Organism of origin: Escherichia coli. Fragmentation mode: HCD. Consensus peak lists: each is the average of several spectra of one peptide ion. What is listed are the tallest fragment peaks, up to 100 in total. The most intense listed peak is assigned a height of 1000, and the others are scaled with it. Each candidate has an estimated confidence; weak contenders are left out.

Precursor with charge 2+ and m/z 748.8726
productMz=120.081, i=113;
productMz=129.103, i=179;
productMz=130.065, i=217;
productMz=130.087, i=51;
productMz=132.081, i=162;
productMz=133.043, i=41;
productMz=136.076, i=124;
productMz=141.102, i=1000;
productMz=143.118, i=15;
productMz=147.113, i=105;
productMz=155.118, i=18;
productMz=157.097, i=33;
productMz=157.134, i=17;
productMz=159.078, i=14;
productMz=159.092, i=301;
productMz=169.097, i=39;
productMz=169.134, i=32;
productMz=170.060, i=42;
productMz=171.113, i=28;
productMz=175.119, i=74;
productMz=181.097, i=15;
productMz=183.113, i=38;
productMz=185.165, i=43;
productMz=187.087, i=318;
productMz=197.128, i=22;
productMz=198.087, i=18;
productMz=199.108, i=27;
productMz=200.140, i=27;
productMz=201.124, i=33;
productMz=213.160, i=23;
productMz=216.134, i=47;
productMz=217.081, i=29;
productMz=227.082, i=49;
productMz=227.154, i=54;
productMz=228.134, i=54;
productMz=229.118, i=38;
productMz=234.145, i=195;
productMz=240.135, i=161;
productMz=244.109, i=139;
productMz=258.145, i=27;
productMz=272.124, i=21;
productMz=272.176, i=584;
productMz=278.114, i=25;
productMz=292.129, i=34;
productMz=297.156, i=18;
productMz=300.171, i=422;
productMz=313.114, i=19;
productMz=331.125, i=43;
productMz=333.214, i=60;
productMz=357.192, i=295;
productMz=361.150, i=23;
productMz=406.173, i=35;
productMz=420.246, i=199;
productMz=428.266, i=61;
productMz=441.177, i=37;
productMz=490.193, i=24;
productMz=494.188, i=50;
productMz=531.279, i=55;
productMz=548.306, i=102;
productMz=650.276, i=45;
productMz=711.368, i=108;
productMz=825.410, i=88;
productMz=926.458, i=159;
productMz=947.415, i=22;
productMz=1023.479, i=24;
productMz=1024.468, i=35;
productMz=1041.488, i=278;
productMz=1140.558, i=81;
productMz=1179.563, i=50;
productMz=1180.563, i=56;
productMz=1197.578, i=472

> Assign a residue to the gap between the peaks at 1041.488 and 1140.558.
Observed 99.070, residue mass 99.068, matched to valine (V).

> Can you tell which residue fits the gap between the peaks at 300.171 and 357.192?
Measured gap 57.021 versus residue mass 57.021: a match to glycine (G).

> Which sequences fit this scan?
LWGVDTNYQSVSK
Estimated probability: 0.99

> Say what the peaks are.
{"147.113": "y_1", "234.145": "y_2", "333.214": "y_3", "420.246": "y_4", "548.306": "y_5", "711.368": "y_6", "825.410": "y_7", "926.458": "y_8", "1041.488": "y_9", "1140.558": "y_10", "1197.578": "y_11", "300.171": "b_2", "357.192": "b_3", "129.103": "y_1-H2O", "130.087": "y_1-NH3", "216.134": "y_2-H2O", "531.279": "y_5-NH3", "1023.479": "y_9-H2O", "1024.468": "y_9-NH3", "1179.563": "y_11-H2O", "272.176": "a_2", "157.097": "int GV", "217.081": "int DT", "244.109": "int WG", "272.124": "int GVD", "278.114": "int NY", "292.129": "int YQ", "313.114": "int DTN-H2O", "331.125": "int DTN", "406.173": "int NYQ", "494.188": "int DTNY", "136.076": "immonium Y", "159.092": "immonium W", "1180.563": "y_11-H2O iso1"}

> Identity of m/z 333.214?
The peak at m/z 333.214 is the ion y_3, which here means the last 3 residues (VSK), charge 1+.

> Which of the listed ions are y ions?
y1, y2, y3, y4, y5, y6, y7, y8, y9, y10 and y11.